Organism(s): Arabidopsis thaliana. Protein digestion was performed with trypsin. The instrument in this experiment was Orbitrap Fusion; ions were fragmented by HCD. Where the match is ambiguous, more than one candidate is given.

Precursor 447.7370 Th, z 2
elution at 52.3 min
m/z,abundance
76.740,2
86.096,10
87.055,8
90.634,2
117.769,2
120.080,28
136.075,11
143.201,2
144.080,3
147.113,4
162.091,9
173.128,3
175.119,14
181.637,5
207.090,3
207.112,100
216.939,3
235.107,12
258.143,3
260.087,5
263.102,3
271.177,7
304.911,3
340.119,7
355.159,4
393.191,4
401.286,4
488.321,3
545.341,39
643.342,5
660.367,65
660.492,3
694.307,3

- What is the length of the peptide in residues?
  Residue count: 8.

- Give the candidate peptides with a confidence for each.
  SFDGSILR
Estimated probability: 0.99

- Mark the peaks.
  175.119 = y1; 401.286 = y3; 488.321 = y4; 545.341 = y5; 660.367 = y6; 235.107 = b2; 271.177 = y2-NH3; 643.342 = y6-NH3; 207.112 = a2; 258.143 = GSI internal; 260.087 = DGS internal; 263.102 = FD internal; 86.096 = imm. L/I; 120.080 = imm. F

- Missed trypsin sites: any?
  None.